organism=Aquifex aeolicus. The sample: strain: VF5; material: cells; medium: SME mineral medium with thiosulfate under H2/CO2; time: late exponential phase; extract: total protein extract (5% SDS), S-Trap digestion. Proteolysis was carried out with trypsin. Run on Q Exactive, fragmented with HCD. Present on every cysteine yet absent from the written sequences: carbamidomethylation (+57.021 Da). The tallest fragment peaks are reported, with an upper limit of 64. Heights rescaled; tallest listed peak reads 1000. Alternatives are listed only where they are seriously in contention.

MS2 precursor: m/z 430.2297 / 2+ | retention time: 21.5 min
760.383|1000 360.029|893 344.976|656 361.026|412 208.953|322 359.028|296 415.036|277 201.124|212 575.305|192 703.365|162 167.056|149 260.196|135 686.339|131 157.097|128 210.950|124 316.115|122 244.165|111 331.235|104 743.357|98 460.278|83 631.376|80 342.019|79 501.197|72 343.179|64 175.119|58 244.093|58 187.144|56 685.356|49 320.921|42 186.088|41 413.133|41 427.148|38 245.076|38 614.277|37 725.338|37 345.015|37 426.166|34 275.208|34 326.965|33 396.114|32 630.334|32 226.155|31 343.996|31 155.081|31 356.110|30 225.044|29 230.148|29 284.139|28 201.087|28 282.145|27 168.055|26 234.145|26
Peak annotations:
157.097,b2
260.196,y2
316.115,int. DEA
331.235,y3
343.179,y6-H2O++
460.278,y4
575.305,y5
685.356,y6-H2O
686.339,y6-NH3
703.365,y6
743.357,y7-NH3
760.383,y7
First choice: VGQDEAIK (confidence 0.99)
Modified residues: none
Chemical formula: C36H62N10O14
Theoretical neutral mass: 858.4447 Da
Bonds covered: 6 of 7
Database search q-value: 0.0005
Organism: Aquifex aeolicus
Neutral mass: 858.445 Da